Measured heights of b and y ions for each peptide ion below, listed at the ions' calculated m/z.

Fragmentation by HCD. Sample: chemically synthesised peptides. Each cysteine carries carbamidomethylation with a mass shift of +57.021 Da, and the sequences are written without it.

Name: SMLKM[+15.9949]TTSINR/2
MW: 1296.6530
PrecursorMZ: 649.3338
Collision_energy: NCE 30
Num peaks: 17
175.119 17 y1
219.080 78 b2
289.162 12 y2
332.164 22 b3
402.246 5 y3
460.259 12 b4
483.755 80 y8^2+
489.278 17 y4
540.298 66 y9^2+
590.326 24 y5
605.818 7 y10^2+
607.294 10 b5
691.373 73 y6
708.342 2 b6
838.409 100 y7
966.504 44 y8
1079.588 17 y9

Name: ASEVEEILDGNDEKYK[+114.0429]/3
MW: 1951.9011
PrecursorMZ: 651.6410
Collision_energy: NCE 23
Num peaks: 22
131.081 17 y1^2+
159.076 39 b2
261.156 22 y1
288.119 42 b3
387.187 25 b4
424.219 16 y2
541.741 36 y8^2+
552.314 21 y3
598.283 61 y9^2+
654.825 52 y10^2+
681.357 24 y4
719.346 40 y11^2+
758.357 15 b7
783.868 96 y12^2+
796.384 24 y5
833.402 100 y13^2+
897.923 99 y14^2+
910.427 22 y6
941.439 36 y15^2+
967.448 29 y7
1082.475 41 y8
1195.559 14 y9

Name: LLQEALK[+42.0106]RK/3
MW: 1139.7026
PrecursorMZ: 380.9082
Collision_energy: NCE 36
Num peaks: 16
147.113 10 y1
227.175 10 b2
237.163 6 y3^2+
293.705 29 y4^2+
303.214 32 y2
329.224 36 y5^2+
355.234 7 b3
393.745 7 y6^2+
457.775 9 y7^2+
473.319 78 y3
484.277 2 b4
514.317 5 y8^2+
586.404 55 y4
657.441 100 y5
786.483 77 y6
914.542 9 y7

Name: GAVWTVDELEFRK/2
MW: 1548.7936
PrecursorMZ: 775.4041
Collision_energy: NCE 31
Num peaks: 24
129.066 3 b2
147.113 4 y1
228.134 28 b3
303.214 5 y2
414.214 20 b4
450.282 18 y3
468.743 1 y7^2+
515.261 14 b5
518.277 6 y8^2+
568.801 15 y9^2+
579.325 13 y4
614.330 3 b6
661.841 56 y10^2+
692.409 15 y5
711.375 13 y11^2+
729.357 2 b7
746.893 3 y12^2+
821.452 33 y6
936.479 67 y7
1035.547 64 y8
1136.595 100 y9
1322.674 51 y10
1403.695 1 b12
1421.742 3 y11

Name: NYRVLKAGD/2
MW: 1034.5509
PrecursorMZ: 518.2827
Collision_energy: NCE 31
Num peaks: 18
134.045 15 y1
191.066 30 y2
262.103 31 y3
278.114 5 b2
387.735 12 b6^2+
390.198 28 y4
423.253 100 b7^2+
434.215 12 b3
451.764 49 b8^2+
461.261 16 y8^2+
503.282 8 y5
533.283 13 b4
602.351 9 y6
646.367 62 b5
758.452 9 y7
774.462 78 b6
845.499 9 b7
921.515 2 y8

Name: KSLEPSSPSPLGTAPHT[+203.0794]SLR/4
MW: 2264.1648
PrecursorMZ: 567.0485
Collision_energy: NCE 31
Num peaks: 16
175.119 10 y1
457.235 14 b9^2+
458.261 34 b4
512.939 14 y13^3+
571.794 34 y9^2+
628.336 28 y10^2+
642.346 16 b6
676.856 73 b14^2+
679.362 11 y4
720.378 26 y12^2+
725.383 12 b15^2+
729.378 93 b7
793.912 4 b16^2+
913.463 100 b9
984.511 5 y7
1142.580 16 y9

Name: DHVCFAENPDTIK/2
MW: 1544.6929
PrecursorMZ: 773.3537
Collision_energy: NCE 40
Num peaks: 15
147.113 12 y1
253.093 100 b2
260.197 5 y2
352.162 25 b3
361.245 6 y3
476.271 2 y4
512.192 8 b4
573.324 15 y5
659.261 4 b5
687.367 3 y6
730.298 5 b6
859.340 3 b7
887.447 1 y8
973.383 3 b8
1034.515 1 y9

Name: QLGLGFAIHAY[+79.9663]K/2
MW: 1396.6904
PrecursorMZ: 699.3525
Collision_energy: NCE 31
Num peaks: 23
147.113 25 y1
242.150 34 b2
299.171 21 b3
390.142 34 y2
391.683 2 y6^2+
461.180 56 y3
465.218 9 y7^2+
469.277 2 b5
493.728 23 y8^2+
550.270 10 y9^2+
578.781 32 y10^2+
598.238 87 y4
626.300 8 b11^2+
635.323 10 y11^2+
711.323 32 y5
782.360 40 y6
929.428 27 y7
937.525 3 b9
986.450 100 y8
1099.534 11 y9
1156.555 83 y10
1251.592 2 b11
1269.639 6 y11

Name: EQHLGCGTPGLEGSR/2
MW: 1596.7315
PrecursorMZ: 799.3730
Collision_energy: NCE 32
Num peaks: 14
175.119 14 y1
258.108 4 b2
319.172 8 y3
395.167 45 b3
508.251 8 b4
565.273 4 b5
670.822 35 y13^2+
715.373 34 y7
873.442 13 y9
883.373 4 b8
1033.473 17 y10
1090.495 100 y11
1203.579 41 y12
1340.638 6 y13

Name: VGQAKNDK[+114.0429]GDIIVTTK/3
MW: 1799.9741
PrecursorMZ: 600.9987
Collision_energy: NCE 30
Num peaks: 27
147.113 13 y1
157.097 15 b2
248.160 11 y2
285.156 11 b3
349.208 22 y3
356.193 4 b4
448.277 18 y4
478.251 7 b8^2+
544.819 6 y9^2+
561.361 21 y5
564.276 9 b10^2+
602.333 2 y10^2+
620.818 6 b11^2+
659.354 2 y11^2+
674.445 15 y6
677.360 4 b12^2+
713.358 8 b7
723.402 17 y12^2+
726.894 2 b13^2+
758.920 45 y13^2+
789.472 12 y7
822.949 21 y14^2+
846.493 43 y8
851.460 100 y15^2+
1088.631 4 y9
1317.701 3 y11
1353.712 2 b12

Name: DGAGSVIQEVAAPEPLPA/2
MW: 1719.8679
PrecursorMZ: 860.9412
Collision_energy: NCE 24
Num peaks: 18
187.108 100 y2
244.093 2 b3
300.192 2 y3
397.245 15 y4
487.215 2 b6
600.299 3 b7
623.340 18 y6
694.377 13 y7
728.357 2 b8
765.414 5 y8
857.400 5 b9
864.483 2 y9
956.468 8 b10
1027.505 11 b11
1098.543 23 b12
1121.584 1 y11
1324.638 4 b14
1534.775 2 b16